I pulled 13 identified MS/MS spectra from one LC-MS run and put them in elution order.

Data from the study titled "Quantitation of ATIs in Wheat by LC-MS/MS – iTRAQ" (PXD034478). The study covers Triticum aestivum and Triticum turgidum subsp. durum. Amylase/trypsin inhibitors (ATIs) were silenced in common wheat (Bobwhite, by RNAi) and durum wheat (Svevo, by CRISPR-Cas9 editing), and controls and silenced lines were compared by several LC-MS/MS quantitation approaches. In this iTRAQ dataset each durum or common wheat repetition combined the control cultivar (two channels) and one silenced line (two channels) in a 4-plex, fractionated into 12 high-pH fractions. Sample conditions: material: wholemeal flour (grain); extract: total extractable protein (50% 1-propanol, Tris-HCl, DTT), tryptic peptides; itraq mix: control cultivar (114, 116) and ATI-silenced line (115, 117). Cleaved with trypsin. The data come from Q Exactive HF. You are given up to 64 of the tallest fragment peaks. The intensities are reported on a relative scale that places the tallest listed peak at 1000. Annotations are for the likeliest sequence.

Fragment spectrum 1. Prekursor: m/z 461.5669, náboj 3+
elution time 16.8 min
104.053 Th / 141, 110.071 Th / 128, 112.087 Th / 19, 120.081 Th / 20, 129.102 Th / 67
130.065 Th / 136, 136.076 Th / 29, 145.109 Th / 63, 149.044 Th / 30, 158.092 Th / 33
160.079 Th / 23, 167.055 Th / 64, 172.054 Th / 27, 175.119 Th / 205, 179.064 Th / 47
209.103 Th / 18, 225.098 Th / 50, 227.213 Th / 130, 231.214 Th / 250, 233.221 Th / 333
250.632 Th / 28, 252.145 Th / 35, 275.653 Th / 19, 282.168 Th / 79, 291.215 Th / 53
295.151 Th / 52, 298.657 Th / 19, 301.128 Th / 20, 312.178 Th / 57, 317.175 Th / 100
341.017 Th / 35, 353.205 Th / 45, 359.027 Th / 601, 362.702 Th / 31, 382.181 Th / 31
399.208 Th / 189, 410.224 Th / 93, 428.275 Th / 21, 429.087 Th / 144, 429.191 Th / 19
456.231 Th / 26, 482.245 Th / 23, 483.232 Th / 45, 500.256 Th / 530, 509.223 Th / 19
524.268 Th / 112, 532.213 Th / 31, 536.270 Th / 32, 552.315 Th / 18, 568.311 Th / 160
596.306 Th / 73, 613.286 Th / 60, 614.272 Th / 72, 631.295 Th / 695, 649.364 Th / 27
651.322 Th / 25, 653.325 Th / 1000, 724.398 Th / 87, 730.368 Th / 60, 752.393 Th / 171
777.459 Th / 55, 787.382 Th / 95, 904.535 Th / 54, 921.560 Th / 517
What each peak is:
m/z 104.053: imm(M)
m/z 110.071: imm(H)
m/z 112.087: imm(R-NH3)
m/z 145.109: cleaved tag
m/z 158.092: y1-NH3
m/z 175.119: y1
m/z 225.098: internal SH
m/z 250.632: y4 2+
m/z 282.168: b1
m/z 295.151: y2-NH3
m/z 298.657: b4 2+
m/z 301.128: internal GWG
m/z 312.178: y2
m/z 353.205: b2
m/z 382.181: y3-NH3
m/z 399.208: y3
m/z 410.224: b3
m/z 482.245: y4-H2O
m/z 483.232: y4-NH3
m/z 500.256: y4
m/z 568.311: a4
m/z 596.306: b4
m/z 613.286: y5-H2O
m/z 614.272: y5-NH3
m/z 631.295: y5
m/z 653.325: b5
m/z 724.398: a6
m/z 730.368: y6
m/z 752.393: b6
m/z 787.382: y7
Putative peptide: [iTRAQ4plex]-HAGWGVMTSHR [almost certain, 99%]
Mods: an iTRAQ 4-plex tag on the N-terminus | Calculated monoisotopic mass: 1381.6795 Da | Share of listed intensity explained: 58% | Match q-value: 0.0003 | Precursor neutral mass: 1381.679 Da

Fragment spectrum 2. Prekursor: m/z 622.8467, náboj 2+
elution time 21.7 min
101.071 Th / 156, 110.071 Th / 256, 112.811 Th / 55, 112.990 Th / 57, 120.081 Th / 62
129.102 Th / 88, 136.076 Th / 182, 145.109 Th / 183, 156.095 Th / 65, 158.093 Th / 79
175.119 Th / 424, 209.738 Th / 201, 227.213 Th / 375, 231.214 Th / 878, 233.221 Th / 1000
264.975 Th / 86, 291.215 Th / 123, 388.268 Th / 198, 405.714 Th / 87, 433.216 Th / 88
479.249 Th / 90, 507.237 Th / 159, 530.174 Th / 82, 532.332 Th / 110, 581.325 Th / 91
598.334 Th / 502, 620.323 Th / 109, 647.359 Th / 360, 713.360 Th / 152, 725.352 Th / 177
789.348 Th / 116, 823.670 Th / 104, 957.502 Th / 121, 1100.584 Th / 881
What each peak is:
m/z 120.081: imm(F)
m/z 136.076: imm(Y)
m/z 145.109: cleaved tag
m/z 158.093: y1-NH3
m/z 175.119: y1
m/z 405.714: b4 2+
m/z 479.249: b5 2+
m/z 532.332: b2
m/z 598.334: y4
m/z 647.359: b3
m/z 713.360: y5
Putative peptide: [iTRAQ4plex]-K[iTRAQ4plex]DDYFLR [almost certain, 98%]
Mods: an iTRAQ 4-plex tag on the N-terminus and an iTRAQ 4-plex tag on K1 | Calculated monoisotopic mass: 1243.6805 Da | Share of listed intensity explained: 29% | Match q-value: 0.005 | Precursor neutral mass: 1243.679 Da

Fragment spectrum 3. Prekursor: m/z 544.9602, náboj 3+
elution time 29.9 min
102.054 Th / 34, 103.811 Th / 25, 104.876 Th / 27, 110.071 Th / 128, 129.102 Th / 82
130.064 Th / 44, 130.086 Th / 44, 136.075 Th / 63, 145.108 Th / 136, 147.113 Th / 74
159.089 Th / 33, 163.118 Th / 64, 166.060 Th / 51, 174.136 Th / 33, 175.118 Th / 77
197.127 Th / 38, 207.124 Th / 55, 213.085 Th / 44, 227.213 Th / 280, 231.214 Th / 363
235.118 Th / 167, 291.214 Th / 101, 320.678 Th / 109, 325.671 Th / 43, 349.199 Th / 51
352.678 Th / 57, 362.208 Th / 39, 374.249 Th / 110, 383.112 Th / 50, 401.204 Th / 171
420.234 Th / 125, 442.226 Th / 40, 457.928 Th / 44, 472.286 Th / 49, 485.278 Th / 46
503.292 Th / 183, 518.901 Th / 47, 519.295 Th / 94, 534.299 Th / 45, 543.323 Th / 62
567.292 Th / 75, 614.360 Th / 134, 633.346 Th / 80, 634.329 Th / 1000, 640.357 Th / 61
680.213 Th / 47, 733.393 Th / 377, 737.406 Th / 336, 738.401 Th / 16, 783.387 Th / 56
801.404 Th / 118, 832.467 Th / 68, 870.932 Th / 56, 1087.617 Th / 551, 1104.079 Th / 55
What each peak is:
m/z 102.054: imm(E)
m/z 110.071: imm(H)
m/z 145.108: cleaved tag
m/z 174.136: a1
m/z 291.214: y1
m/z 320.678: y4-CH4SO 2+
m/z 349.199: b2
m/z 352.678: y4 2+
m/z 374.249: y2-CH4SO
m/z 401.204: y5 2+
m/z 420.234: b3
m/z 442.226: y6-NH3 2+
m/z 503.292: y3-CH4SO
m/z 519.295: b4
m/z 567.292: y3
m/z 634.329: b5
m/z 733.393: b6
m/z 737.406: y5-CH4SO
m/z 783.387: y5-H2O
m/z 801.404: y5
m/z 832.467: b7
Putative peptide: [iTRAQ4plex]-GFAVDVVPHEM[Oxidation]K[iTRAQ4plex] [almost certain, 99%]
Mods: an iTRAQ 4-plex tag on the N-terminus, oxidation on M11 and an iTRAQ 4-plex tag on K12 | Calculated monoisotopic mass: 1631.8585 Da | Share of listed intensity explained: 54% | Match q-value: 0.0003 | Precursor neutral mass: 1631.859 Da

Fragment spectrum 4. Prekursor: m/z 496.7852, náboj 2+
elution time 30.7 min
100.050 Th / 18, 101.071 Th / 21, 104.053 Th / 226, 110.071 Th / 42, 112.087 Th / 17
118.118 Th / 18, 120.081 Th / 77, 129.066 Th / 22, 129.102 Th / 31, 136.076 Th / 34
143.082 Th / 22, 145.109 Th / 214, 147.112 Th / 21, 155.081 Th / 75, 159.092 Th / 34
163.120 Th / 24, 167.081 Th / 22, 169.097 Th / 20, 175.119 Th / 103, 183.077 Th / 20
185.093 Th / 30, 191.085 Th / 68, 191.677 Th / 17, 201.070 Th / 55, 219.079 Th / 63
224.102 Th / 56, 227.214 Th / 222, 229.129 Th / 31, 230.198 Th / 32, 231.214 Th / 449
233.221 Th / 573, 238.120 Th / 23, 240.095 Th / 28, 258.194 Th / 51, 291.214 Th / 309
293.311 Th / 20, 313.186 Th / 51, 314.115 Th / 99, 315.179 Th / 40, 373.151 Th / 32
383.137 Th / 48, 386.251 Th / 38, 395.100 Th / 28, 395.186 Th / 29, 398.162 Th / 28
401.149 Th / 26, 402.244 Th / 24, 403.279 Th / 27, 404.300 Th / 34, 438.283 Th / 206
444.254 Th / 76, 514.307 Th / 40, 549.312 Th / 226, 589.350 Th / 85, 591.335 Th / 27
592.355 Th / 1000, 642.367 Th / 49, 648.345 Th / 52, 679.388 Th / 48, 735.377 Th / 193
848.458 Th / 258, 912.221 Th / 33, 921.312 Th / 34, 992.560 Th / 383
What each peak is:
m/z 112.087: imm(R-NH3)
m/z 120.081: imm(F)
m/z 145.109: cleaved tag
m/z 175.119: y1
m/z 229.129: y2-NH3
m/z 230.198: a1
m/z 258.194: b1
m/z 402.244: y4
m/z 444.254: b3
m/z 549.312: y5
m/z 591.335: b4
m/z 648.345: b5
m/z 735.377: y7
m/z 992.560: precursor
Putative peptide: [iTRAQ4plex]-IADFGVAR [highly likely, 90%]
Mods: an iTRAQ 4-plex tag on the N-terminus | Calculated monoisotopic mass: 991.5573 Da | Share of listed intensity explained: 24% | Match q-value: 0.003 | Precursor neutral mass: 991.556 Da

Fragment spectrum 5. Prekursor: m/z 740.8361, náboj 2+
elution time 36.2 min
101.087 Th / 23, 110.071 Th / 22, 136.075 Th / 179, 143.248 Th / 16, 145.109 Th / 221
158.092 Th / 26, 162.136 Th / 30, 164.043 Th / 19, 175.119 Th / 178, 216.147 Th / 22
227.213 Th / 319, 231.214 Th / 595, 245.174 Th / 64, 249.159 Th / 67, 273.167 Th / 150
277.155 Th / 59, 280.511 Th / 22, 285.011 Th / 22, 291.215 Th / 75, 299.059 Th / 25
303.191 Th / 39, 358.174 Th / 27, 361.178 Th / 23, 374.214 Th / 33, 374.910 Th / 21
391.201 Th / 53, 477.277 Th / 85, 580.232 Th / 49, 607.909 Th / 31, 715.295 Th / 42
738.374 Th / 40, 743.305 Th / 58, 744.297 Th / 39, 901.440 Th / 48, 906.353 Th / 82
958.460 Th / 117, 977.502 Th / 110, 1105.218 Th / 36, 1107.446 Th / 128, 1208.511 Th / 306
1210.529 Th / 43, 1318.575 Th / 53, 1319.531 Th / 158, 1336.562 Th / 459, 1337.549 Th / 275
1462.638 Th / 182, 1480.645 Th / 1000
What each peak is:
m/z 136.075: imm(Y)
m/z 145.109: cleaved tag
m/z 158.092: y1-NH3
m/z 175.119: y1
m/z 245.174: a1
m/z 273.167: b1
m/z 358.174: y3-NH3
m/z 361.178: y6-NH3 2+
m/z 374.214: b2
m/z 580.232: b4
m/z 738.374: y6
m/z 901.440: y7
m/z 906.353: b6
m/z 958.460: y8
m/z 1107.446: y9
m/z 1208.511: y10
Putative peptide: [iTRAQ4plex]-QTC[Methylthio]GYYLSAER [almost certain, 99%]
Mods: an iTRAQ 4-plex tag on the N-terminus and methylthio (MMTS) blocking on C3 | Calculated monoisotopic mass: 1479.6608 Da | Share of listed intensity explained: 29% | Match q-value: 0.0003 | Precursor neutral mass: 1479.658 Da

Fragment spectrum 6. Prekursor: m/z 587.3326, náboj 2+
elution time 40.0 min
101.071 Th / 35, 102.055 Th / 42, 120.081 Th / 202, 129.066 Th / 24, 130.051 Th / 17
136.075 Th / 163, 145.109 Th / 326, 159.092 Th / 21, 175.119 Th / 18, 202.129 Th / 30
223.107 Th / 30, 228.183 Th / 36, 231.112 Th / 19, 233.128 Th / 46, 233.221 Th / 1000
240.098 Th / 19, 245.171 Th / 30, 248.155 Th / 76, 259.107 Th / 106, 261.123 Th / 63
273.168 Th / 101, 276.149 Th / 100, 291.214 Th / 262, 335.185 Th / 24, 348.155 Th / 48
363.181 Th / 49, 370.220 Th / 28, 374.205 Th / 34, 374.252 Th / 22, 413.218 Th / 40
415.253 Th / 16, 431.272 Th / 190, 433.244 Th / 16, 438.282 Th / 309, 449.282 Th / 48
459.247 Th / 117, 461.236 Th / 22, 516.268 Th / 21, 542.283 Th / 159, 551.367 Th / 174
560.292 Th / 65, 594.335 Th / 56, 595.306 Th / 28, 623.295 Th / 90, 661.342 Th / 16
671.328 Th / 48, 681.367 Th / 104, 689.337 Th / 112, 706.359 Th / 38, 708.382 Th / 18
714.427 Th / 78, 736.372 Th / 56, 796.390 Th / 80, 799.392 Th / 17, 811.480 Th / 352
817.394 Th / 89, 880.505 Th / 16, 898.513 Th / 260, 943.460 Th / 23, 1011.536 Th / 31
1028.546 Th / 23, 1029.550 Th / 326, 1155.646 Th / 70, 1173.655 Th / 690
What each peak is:
m/z 120.081: imm(F)
m/z 136.075: imm(Y)
m/z 145.109: cleaved tag
m/z 248.155: a1
m/z 276.149: b1
m/z 291.214: y1
m/z 335.185: a2
m/z 348.155: internal SPY
m/z 363.181: b2
m/z 374.205: internal PYL
m/z 438.282: y2
m/z 461.236: internal SPYL
m/z 551.367: y3
m/z 623.295: b4
m/z 714.427: y4
m/z 811.480: y5
m/z 880.505: y6-H2O
m/z 898.513: y6
m/z 1173.655: precursor
Putative peptide: [iTRAQ4plex]-MSPYLFK[iTRAQ4plex] [almost certain, 99%]
Mods: an iTRAQ 4-plex tag on the N-terminus and an iTRAQ 4-plex tag on K7 | Calculated monoisotopic mass: 1172.6507 Da | Share of listed intensity explained: 48% | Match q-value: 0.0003 | Precursor neutral mass: 1172.651 Da

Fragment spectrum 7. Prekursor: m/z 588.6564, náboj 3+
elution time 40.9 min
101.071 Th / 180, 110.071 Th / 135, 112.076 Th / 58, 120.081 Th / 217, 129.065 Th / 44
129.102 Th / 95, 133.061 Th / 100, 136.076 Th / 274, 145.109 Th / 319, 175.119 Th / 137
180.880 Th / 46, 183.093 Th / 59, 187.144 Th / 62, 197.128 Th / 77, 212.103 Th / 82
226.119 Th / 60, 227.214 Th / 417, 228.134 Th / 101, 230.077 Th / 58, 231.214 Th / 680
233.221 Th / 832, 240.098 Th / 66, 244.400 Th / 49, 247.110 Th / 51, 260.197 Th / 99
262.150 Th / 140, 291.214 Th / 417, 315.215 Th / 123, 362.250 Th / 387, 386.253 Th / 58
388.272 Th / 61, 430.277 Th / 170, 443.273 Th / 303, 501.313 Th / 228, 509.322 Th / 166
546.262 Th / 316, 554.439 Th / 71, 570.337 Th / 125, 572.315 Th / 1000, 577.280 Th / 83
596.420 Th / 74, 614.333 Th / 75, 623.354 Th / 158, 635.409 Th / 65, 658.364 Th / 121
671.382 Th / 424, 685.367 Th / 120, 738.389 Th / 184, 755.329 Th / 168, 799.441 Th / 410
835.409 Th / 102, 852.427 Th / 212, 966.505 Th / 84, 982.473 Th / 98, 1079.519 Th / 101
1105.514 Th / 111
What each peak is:
m/z 101.071: imm(Q)
m/z 120.081: imm(F)
m/z 145.109: cleaved tag
m/z 291.214: y1
m/z 315.215: b2
m/z 362.250: y2
m/z 443.273: b3
m/z 509.322: y3
m/z 572.315: b4
m/z 671.382: b5
m/z 738.389: y5
m/z 799.441: b6
m/z 835.409: y6-NH3
m/z 852.427: y6
Putative peptide: [iTRAQ4plex]-GLQEVQINDNFAK[iTRAQ4plex] [almost certain, 99%]
Mods: an iTRAQ 4-plex tag on the N-terminus and an iTRAQ 4-plex tag on K13 | Calculated monoisotopic mass: 1762.9457 Da | Share of listed intensity explained: 43% | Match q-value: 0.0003 | Precursor neutral mass: 1762.947 Da

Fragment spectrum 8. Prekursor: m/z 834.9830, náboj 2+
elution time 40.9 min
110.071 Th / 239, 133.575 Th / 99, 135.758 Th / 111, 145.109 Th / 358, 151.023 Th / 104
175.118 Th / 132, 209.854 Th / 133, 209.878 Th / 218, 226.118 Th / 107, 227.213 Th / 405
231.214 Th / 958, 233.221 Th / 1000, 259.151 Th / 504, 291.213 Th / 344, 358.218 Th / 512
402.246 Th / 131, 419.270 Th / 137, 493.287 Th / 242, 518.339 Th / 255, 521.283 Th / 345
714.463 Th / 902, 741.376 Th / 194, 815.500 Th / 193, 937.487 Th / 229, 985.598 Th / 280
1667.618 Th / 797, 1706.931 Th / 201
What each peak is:
m/z 145.109: cleaved tag
m/z 259.151: b1
m/z 291.213: y1
m/z 358.218: b2
m/z 402.246: y2-NH3
m/z 419.270: y2
m/z 493.287: a3
m/z 518.339: y3
m/z 521.283: b3
m/z 714.463: y5
m/z 741.376: b5
m/z 815.500: y6
m/z 937.487: b7-H2O
m/z 985.598: y8
Putative peptide: [iTRAQ4plex]-NVYYGITPVVQK[iTRAQ4plex] [almost certain, 99%]
Mods: an iTRAQ 4-plex tag on the N-terminus and an iTRAQ 4-plex tag on K12 | Calculated monoisotopic mass: 1667.9490 Da | Share of listed intensity explained: 51% | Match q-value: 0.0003 | Precursor neutral mass: 1667.951 Da

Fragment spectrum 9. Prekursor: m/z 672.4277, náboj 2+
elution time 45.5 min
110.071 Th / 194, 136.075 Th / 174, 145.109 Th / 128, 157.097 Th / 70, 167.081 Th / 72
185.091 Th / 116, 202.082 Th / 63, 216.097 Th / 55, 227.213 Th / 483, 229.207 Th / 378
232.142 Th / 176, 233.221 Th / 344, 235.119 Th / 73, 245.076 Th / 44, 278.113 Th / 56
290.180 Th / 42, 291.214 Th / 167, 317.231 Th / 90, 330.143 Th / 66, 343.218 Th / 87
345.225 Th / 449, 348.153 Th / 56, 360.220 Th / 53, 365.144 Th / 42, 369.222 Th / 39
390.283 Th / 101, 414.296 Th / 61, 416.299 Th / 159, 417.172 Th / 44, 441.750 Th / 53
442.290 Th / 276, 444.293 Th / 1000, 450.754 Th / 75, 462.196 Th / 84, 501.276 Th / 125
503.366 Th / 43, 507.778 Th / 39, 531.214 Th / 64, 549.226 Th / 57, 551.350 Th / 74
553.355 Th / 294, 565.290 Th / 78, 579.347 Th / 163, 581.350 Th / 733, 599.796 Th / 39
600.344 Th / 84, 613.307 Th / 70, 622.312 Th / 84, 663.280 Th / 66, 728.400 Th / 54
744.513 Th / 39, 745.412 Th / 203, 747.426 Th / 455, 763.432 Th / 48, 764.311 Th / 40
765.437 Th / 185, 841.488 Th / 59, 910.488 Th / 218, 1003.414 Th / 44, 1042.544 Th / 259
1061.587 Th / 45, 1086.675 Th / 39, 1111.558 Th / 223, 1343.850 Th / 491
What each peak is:
m/z 145.109: cleaved tag
m/z 291.214: y1
m/z 345.225: a2
m/z 390.283: y2
m/z 501.276: b3
m/z 503.366: y3
m/z 600.344: b4
m/z 728.400: b5
m/z 744.513: y5
m/z 841.488: b6
m/z 1086.675: y8
m/z 1343.850: precursor
Putative peptide: [iTRAQ4plex]-LDQVQLIVK[iTRAQ4plex] [highly likely, 90%]
Mods: an iTRAQ 4-plex tag on the N-terminus and an iTRAQ 4-plex tag on K9 | Calculated monoisotopic mass: 1342.8428 Da | Share of listed intensity explained: 18% | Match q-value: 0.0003 | Precursor neutral mass: 1342.841 Da

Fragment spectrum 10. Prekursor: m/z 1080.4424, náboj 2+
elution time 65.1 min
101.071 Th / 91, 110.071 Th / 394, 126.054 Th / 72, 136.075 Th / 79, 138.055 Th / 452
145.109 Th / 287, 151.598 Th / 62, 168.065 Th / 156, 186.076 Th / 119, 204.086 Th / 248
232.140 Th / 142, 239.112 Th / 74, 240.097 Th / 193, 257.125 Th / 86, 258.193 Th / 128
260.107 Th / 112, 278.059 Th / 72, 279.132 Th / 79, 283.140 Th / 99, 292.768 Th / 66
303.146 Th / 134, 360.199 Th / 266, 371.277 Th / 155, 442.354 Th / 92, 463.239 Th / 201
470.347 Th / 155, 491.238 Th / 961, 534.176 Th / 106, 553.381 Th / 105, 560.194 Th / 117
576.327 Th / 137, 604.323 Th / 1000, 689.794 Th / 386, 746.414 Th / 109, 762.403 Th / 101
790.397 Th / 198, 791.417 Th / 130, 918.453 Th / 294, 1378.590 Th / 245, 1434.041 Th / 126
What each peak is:
m/z 101.071: imm(Q)
m/z 110.071: imm(H)
m/z 145.109: cleaved tag
m/z 232.140: b1
m/z 257.125: internal QQ
m/z 260.107: internal QM
m/z 278.059: y2-H2O
m/z 360.199: b2
m/z 463.239: a3
m/z 491.238: b3
m/z 534.176: y4-H2O
m/z 576.327: a4
m/z 604.323: b4
m/z 689.794: b10 2+
m/z 762.403: a5
m/z 790.397: b5
m/z 918.453: b6
m/z 1378.590: b10
Putative peptide: [iTRAQ4plex]-SQMLWQSSC[Methylthio]HVMQQQC[Methylthio] [highly likely, 90%]
Mods: an iTRAQ 4-plex tag on the N-terminus, methylthio (MMTS) blocking on C9 and methylthio (MMTS) blocking on C16 | Calculated monoisotopic mass: 2158.8671 Da | Share of listed intensity explained: 63% | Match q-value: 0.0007 | Precursor neutral mass: 2158.870 Da

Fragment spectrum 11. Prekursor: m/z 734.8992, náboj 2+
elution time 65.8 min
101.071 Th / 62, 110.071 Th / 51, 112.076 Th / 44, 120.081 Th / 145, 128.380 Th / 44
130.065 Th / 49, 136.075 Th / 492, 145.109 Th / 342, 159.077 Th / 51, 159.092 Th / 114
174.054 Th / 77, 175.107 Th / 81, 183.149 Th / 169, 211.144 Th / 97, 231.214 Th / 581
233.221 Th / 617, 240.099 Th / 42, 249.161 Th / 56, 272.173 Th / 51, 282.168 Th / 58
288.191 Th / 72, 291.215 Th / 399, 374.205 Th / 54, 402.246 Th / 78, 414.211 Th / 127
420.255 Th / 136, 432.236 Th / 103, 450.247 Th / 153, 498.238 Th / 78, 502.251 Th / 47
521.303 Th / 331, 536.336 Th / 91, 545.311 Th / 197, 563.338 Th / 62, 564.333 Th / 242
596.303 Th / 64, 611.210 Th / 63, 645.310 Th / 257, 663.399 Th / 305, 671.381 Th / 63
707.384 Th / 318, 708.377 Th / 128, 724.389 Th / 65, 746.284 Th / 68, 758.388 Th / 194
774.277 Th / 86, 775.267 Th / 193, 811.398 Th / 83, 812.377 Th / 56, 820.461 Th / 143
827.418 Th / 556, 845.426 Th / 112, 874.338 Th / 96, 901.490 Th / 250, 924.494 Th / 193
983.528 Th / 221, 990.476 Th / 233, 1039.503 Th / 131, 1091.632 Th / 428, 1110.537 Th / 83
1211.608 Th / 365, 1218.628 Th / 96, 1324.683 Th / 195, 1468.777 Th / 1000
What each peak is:
m/z 120.081: imm(F)
m/z 145.109: cleaved tag
m/z 272.173: y2
m/z 545.311: b4
m/z 724.389: y6
m/z 811.398: y7
m/z 924.494: y8
m/z 1039.503: y9
m/z 1110.537: y10
m/z 1211.608: y11
Putative peptide: [iTRAQ4plex]-LTADLSSAFFPR [highly likely, 90%]
Mods: an iTRAQ 4-plex tag on the N-terminus | Calculated monoisotopic mass: 1467.7844 Da | Share of listed intensity explained: 14% | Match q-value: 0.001 | Precursor neutral mass: 1467.784 Da
Further peaks fit a co-eluting peptide: [iTRAQ4plex]-HSEFISYPIYLWTEK[iTRAQ4plex], 3+, precursor 734.39. Ions: y1 291.215, y2 420.255, y3 521.303, b4 645.310, y4 707.384, b6 845.426, y6 983.528, b9 1218.628

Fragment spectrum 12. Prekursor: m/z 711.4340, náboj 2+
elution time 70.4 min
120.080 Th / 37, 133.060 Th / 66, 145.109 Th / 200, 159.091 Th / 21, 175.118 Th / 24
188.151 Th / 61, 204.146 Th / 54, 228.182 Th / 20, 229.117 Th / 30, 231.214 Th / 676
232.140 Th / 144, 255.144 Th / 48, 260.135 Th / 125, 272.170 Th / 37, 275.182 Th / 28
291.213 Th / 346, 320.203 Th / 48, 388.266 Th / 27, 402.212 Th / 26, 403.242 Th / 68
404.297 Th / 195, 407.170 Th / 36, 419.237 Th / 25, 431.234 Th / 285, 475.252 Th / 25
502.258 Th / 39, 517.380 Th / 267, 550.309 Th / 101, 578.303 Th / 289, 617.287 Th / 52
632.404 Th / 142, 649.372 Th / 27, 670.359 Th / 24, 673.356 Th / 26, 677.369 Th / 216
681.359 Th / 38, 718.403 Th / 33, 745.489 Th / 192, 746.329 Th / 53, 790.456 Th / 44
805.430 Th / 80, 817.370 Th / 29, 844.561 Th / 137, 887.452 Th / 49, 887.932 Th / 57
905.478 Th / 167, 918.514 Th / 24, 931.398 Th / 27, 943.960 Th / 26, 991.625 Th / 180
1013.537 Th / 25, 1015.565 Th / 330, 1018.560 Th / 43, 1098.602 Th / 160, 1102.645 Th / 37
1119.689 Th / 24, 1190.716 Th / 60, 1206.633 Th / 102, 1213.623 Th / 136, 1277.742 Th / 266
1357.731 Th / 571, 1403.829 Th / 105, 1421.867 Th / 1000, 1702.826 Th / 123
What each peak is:
m/z 120.080: imm(F)
m/z 145.109: cleaved tag
m/z 204.146: a1
m/z 232.140: b1
m/z 275.182: a2
m/z 291.213: y1
m/z 403.242: a3
m/z 404.297: y2
m/z 431.234: b3
m/z 475.252: internal FVLD
m/z 517.380: y3
m/z 550.309: a4
m/z 578.303: b4
m/z 632.404: y4
m/z 649.372: a5
m/z 677.369: b5
m/z 745.489: y5
m/z 790.456: b6
m/z 844.561: y6
m/z 905.478: b7
m/z 991.625: y7
m/z 1018.560: b8
m/z 1102.645: y8-NH3
m/z 1119.689: y8
m/z 1190.716: y9
Putative peptide: [iTRAQ4plex]-SAQFVLDLLK[iTRAQ4plex] [almost certain, 99%]
Mods: an iTRAQ 4-plex tag on the N-terminus and an iTRAQ 4-plex tag on K10 | Calculated monoisotopic mass: 1420.8533 Da | Share of listed intensity explained: 42% | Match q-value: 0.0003 | Precursor neutral mass: 1420.853 Da
Further peaks fit a co-eluting peptide: [iTRAQ4plex]-DM[Oxidation]PLSWIFPR, 2+, precursor 711.37. Ions: y1 175.118, y2 272.170, b2 407.170, y3 419.237, y5 718.403, y6 805.430, y7 918.514, y8 1015.565

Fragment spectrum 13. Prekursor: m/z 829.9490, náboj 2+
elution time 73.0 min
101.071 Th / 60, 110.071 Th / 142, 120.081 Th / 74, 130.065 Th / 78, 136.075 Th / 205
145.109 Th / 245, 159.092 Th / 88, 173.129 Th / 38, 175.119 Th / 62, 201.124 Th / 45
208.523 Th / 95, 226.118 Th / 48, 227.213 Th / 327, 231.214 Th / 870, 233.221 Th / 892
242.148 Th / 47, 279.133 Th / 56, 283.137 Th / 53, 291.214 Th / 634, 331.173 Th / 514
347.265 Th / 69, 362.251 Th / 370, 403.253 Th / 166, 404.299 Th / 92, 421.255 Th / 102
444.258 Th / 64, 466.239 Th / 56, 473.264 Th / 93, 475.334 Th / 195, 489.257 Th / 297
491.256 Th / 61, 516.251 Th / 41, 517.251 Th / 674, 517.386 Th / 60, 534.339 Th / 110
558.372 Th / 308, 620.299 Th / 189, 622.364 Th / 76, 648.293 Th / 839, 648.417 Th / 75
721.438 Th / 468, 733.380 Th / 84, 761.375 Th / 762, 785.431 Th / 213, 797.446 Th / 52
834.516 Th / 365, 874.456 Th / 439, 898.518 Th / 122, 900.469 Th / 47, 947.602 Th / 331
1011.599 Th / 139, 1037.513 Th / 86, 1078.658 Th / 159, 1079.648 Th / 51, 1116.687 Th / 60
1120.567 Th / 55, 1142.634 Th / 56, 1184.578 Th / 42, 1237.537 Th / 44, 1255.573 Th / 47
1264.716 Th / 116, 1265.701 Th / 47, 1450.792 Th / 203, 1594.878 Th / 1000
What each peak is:
m/z 136.075: imm(Y)
m/z 145.109: cleaved tag
m/z 159.092: imm(W)
m/z 291.214: y1
m/z 331.173: b2
m/z 362.251: y2
m/z 475.334: y3
m/z 489.257: a3
m/z 517.251: b3
m/z 558.372: y4-CH4SO
m/z 620.299: a4
m/z 622.364: y4
m/z 648.293: b4
m/z 721.438: y5-CH4SO
m/z 733.380: a5
m/z 761.375: b5
m/z 785.431: y5
m/z 834.516: y6-CH4SO
m/z 874.456: b6
m/z 898.518: y6
m/z 947.602: y7-CH4SO
m/z 1011.599: y7
m/z 1037.513: b7
m/z 1142.634: y8
m/z 1264.716: y9-CH4SO
Putative peptide: [iTRAQ4plex]-GEWMLLYM[Oxidation]LAK[iTRAQ4plex] [almost certain, 99%]
Mods: an iTRAQ 4-plex tag on the N-terminus, oxidation on M8 and an iTRAQ 4-plex tag on K11 | Calculated monoisotopic mass: 1657.8815 Da | Share of listed intensity explained: 58% | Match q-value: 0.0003 | Precursor neutral mass: 1657.883 Da